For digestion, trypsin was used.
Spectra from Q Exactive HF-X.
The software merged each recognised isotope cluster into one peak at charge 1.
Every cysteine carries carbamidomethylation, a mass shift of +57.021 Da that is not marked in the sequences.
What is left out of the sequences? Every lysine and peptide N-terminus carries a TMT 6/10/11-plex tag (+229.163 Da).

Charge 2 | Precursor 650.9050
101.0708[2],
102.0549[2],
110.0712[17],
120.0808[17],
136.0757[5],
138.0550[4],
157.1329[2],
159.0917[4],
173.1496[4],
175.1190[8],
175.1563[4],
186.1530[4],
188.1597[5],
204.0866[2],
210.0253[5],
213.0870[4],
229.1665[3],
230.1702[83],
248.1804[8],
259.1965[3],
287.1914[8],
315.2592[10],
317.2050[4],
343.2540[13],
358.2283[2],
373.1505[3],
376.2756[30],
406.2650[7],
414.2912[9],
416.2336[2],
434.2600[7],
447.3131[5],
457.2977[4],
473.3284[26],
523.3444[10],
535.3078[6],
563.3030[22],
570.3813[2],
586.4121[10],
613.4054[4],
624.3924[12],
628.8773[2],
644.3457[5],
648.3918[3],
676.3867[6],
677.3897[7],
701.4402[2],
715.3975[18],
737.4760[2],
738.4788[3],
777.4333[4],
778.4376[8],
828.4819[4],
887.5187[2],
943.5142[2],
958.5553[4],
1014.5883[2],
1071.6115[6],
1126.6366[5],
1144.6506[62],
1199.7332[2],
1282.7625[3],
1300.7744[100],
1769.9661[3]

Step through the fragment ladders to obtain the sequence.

The neutral mass calculated from the precursor m/z 650.9050 and charge 2+ is 1299.795 Da.

y ions, from the C-terminus, starting at water plus a proton (19.018):
y1 376.2756: +357.2578 = K(+229.16)
y2 473.3284: +97.0528 = P
y3 586.4121: +113.0837 = L/I
y4 701.4402: +115.0281 = D
y5 887.5187: +186.0785 = W
y6 958.5553: +71.0366 = A
Taking the last y ion from MH+ leaves 342.25 = L/I with the terminal +229.16

b ladder, starting at 1.007 for a proton, read from the N-terminus:
b1 343.2540: +342.2467 = L/I with the terminal +229.16
b2 414.2912: +71.0372 = A
b4 715.3975: +301.1063 = a gap consistent with D + W
b5 828.4819: +113.0844 = L/I
MH+ minus water minus the last b ion: 454.31 = a gap consistent with K(+229.16) + P

The matched peptide reads IAWDLPK and has a calculated mass of 1299.796 Da. Note that the steps do not separate L from I.

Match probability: 99%
Labelled peaks:
immonium W: 159.0917
whole tag: 230.1702
a1: 315.2592
b1: 343.2540
int(AWD): 373.1505
y1: 376.2756
b2: 414.2912
y2: 473.3284
y3: 586.4121
y4: 701.4402
b4: 715.3975
b5: 828.4819
y5: 887.5187
y6: 958.5553